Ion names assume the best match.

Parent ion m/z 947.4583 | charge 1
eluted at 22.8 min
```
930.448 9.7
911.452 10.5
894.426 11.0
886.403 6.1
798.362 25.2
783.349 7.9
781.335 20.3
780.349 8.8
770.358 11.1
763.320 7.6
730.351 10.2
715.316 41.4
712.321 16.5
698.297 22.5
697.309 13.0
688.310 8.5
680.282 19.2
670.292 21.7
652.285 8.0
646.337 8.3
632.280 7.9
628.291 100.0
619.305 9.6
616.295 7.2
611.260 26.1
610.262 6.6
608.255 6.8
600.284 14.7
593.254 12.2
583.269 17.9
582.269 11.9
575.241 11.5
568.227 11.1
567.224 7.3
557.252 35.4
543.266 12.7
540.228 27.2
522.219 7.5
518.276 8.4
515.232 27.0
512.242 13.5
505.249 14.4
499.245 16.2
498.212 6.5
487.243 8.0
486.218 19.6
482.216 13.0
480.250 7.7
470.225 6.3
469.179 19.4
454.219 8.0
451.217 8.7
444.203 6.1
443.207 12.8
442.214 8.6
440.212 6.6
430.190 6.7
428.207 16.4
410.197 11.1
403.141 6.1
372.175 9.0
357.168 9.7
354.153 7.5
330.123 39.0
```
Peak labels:
628.291,b6
715.316,b7
330.123,b3
557.252,b5
540.228,b5-NH3
611.260,b6-NH3
798.362,b8-H2O
698.297,b7-NH3
486.218,internal EELN
428.207,internal ELNA
600.284,a6
505.249,y5
697.309,b7-H2O
443.207,b4
730.351,y7-NH3
357.168,internal ELN
930.448,parent-NH3
372.175,internal EEL
487.243,y5-H2O
610.262,b6-H2O
444.203,b4 iso1
Hits:
- AEELNASTL 99%
Elemental formula: C39H66N10O17
Calculated mass: 946.4607 Da
Matched intensity: 50%
Bond coverage: 5 of 8
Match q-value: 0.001
Source protein: Rabankyrin-5 (ANKFY1, Q9P2R3)
Location: 174-182

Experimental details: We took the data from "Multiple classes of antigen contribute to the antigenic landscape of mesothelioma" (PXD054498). Sample species: Homo sapiens. Conditions of this sample: material: pleural effusion cells; clinical group: epithelioid malignant pleural mesothelioma; extract: HLA class I peptides (W6/32 immunoprecipitation). Digestion protocol: none (no protease). MS instrument: Bruker Daltonics timsTOF series.